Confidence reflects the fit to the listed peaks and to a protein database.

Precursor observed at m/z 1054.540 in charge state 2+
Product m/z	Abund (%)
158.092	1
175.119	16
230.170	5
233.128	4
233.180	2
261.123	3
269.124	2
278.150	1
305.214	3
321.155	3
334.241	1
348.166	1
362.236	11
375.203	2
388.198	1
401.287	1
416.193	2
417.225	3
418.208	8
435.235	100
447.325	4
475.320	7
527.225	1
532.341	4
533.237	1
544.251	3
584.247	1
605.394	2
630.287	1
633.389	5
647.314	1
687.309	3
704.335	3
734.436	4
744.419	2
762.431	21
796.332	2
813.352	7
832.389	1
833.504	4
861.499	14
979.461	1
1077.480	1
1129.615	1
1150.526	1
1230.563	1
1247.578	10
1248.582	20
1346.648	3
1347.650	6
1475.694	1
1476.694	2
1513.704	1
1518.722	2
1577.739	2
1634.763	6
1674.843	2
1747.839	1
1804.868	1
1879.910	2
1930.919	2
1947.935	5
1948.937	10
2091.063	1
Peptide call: [+304.2071]-GLGTEVPGNFQGPDPYR [near certain]
PTMs: a TMTpro tag on the N-terminus; Calculated mass: 2107.0659 Da; Explained intensity: 73%; Species: Mus musculus; Observed mass: 2107.065 Da; Residues the ladder does not order: G8-N9, P13-D14, P15-Y16
Annotation:
mz,ion
158.092,y1-17
175.119,y1
233.128,PY-28 internal
261.123,PY internal
269.124,PGN internal
305.214,tag ion
321.155,y2-17
334.241,a1
362.236,b1
416.193,PGNF internal
417.225,y3-18
418.208,y3-17
435.235,y3
447.325,a2
475.320,b2
532.341,b3
533.237,y4-17
544.251,PGNFQ internal
605.394,a4
630.287,y5-17
633.389,b4
647.314,y5
687.309,y6-17
704.335,y6
734.436,a5
744.419,b5-18
762.431,b5
832.389,y7
833.504,a6
861.499,b6
979.461,y8
1129.615,b9
1150.526,y10
1230.563,y11-17
1247.578,y11
1346.648,y12
1475.694,y13

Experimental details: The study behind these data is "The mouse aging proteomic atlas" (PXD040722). organism=Mus musculus. The sample: strain: C57BL/6J; genotype: wild type; mixed in run: ages 6, 15, 24 and 30 months. enzyme=trypsin. Run on Orbitrap Fusion Lumos.